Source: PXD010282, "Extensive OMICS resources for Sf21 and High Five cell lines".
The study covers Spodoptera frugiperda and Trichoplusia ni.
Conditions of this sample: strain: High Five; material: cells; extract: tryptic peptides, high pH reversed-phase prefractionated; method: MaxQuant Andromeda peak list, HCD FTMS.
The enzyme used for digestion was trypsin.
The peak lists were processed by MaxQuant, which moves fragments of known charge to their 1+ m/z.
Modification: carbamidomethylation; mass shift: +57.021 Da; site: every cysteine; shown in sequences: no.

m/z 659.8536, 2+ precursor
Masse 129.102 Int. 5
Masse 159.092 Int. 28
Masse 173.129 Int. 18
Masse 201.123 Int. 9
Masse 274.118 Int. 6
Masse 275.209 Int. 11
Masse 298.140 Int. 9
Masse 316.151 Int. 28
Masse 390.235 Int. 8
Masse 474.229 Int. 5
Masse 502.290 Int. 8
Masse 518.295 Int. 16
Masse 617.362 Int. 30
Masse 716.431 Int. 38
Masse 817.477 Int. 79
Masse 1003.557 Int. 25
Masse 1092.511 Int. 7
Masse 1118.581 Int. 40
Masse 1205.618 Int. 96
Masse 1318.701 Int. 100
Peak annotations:
m/z 275.21: y2 +KK
m/z 390.24: y3 +D
m/z 518.30: y4 +Q
m/z 617.36: y5 +V
m/z 716.43: y6 +V
m/z 817.48: y7 +T
m/z 1003.56: y8 +W
m/z 1118.58: y9 +D
m/z 1205.62: y10 +S
m/z 201.12: b2 +IS
m/z 316.15: b3 +D
m/z 129.10: y1-H2O
m/z 298.14: b3-H2O
m/z 173.13: a2
m/z 1318.70: precursor
m/z 159.09: Imm-W
Match: ISDWTVVQDKK [99%]
Precursor mass error: -0.2 ppm
Matched intensity: 95%
Backbone bonds with an ion: 9 of 10
Observed mass: 1317.693 Da
Order taken from the database: none